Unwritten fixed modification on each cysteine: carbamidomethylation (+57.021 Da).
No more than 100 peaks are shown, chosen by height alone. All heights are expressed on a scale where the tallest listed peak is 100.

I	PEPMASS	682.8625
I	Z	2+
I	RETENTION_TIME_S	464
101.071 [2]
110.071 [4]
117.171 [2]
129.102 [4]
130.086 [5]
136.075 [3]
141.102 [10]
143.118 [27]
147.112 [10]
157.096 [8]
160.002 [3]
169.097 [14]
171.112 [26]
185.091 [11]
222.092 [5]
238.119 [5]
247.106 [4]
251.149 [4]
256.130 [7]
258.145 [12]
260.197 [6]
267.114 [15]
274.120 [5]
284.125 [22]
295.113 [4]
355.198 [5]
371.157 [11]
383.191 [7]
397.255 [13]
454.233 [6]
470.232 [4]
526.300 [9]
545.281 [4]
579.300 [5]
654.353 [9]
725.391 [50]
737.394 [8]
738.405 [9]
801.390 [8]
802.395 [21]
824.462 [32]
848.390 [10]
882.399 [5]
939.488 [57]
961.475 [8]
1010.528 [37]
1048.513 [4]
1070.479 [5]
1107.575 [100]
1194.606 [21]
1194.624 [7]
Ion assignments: y1 (147.112), y2 (260.197), y3 (397.255), y4 (526.300), y5 (654.353), y6 (725.391), y7 (824.462), y8 (939.488), y9 (1010.528), y10 (1107.575), y11 (1194.606), b2 (171.112), b3 (258.145), b4 (355.198), y1-H2O (129.102), y1-NH3 (130.086), y10-H2O²⁺ (545.281), a2 (143.118), internal PA-CO (141.102), internal SP-CO (157.096), internal PA (169.097), internal SP (185.091), internal SPA-H2O (238.119), internal HL (251.149), internal SPA (256.130), internal PAD (284.125), internal SPAD (371.157), internal PADV (383.191), immonium Q (101.071), immonium H (110.071)
Sequence: GLSPADVAQEHLK
Est. probability: 0.99
Modifications: none
Molecular formula: C59H97N17O20
Calculated monoisotopic mass: 1363.7096 Da
Matched intensity: 79%
Bond coverage: 11 of 12
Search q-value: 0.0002
Order taken from the database: G1-L2

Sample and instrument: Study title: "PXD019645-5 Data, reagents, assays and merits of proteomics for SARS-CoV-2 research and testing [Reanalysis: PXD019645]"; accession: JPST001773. Digested with trypsin. For these measurements the instrument was Orbitrap Fusion Lumos.